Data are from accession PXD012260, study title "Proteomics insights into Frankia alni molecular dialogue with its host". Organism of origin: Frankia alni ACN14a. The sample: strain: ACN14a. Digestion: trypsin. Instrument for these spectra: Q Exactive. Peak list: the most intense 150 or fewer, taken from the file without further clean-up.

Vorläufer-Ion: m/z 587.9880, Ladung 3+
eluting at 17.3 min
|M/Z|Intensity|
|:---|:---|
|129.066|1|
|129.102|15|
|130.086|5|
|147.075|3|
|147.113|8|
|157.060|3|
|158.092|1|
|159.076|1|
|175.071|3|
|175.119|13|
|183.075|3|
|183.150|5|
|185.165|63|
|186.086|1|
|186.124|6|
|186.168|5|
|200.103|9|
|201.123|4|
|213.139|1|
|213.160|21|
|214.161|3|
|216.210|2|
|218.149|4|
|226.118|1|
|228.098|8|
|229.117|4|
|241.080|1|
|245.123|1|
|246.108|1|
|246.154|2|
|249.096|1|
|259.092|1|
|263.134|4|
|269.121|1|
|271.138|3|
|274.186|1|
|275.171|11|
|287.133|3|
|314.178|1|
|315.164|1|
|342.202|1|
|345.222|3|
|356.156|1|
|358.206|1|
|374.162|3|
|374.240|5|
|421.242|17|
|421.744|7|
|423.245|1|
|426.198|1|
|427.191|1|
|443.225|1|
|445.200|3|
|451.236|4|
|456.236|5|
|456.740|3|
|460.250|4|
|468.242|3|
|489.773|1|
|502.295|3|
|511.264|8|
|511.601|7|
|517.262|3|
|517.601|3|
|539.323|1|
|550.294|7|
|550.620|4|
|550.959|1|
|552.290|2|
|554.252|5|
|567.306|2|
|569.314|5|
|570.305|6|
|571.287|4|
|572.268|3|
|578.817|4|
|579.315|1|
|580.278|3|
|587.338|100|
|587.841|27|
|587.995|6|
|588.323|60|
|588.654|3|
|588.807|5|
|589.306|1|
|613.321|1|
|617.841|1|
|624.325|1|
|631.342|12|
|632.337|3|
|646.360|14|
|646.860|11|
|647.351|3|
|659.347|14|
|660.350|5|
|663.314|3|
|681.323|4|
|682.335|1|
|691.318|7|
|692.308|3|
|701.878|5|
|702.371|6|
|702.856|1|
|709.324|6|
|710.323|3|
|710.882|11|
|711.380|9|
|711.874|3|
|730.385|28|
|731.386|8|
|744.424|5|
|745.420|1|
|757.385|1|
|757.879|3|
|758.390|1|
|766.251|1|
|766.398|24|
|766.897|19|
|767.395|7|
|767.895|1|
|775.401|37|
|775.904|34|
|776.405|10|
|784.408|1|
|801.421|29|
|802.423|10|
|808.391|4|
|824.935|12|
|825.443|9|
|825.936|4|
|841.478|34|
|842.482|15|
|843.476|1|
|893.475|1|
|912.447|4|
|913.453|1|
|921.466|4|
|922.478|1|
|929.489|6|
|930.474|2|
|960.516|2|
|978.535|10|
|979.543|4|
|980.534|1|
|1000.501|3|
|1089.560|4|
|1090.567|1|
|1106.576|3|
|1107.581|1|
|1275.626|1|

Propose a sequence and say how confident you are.
LVEEGKQHPIEQVGAK
Assignment confidence: very high, 99%

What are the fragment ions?
int GA = 129.066 | y1-H2O = 129.102 | y1-NH3 = 130.086 | y1 = 147.113 | a2 = 185.165 | int GK = 186.124 | a2 13C = 186.168 | y2-NH3 = 201.123 | b2 = 213.160 | b2 13C = 214.161 | y2 = 218.149 | int VE = 229.117 | int EE-H2O = 241.080 | int EE = 259.092 | y3 = 275.171 | int EGK = 315.164 | b3 = 342.202 | y4 = 374.240 | y8(2+) = 421.242 | y8(2+) 13C = 421.744 | int EGKQ = 443.225 | int PIEQ = 468.242 | y9(2+) = 489.773 | y5 = 502.295 | y15(3+) = 550.294 | y11(2+) = 617.841 | y6 = 631.342 | y12(2+) = 646.360 | y12(2+) 13C = 646.860 | y13-H2O(2+) = 701.878 | y13-NH3(2+) = 702.371 | y13(2+) = 710.882 | y13(2+) 13C = 711.380 | y7 = 744.424 | y14(2+) = 775.401 | y14(2+) 13C = 775.904 | y14(2+) 13C2 = 776.405 | y15(2+) = 824.935 | y15(2+) 13C = 825.443 | y8 = 841.478 | y8 13C = 842.482 | y9-H2O = 960.516 | y9 = 978.535 | y9 13C = 979.543 | y10-NH3 = 1089.560 | y10-NH3 13C = 1090.567
Probable co-eluting peptide: SSAQAAAQDAVR, 2+, precursor 587.79. Ions: b2 = 175.071 | y1 = 175.119 | b3 = 246.108 | y2 = 274.186 | y3 = 345.222 | b5 = 445.200 | y4 = 460.250 | y6 = 659.347 | y7 = 730.385 | y8 = 801.421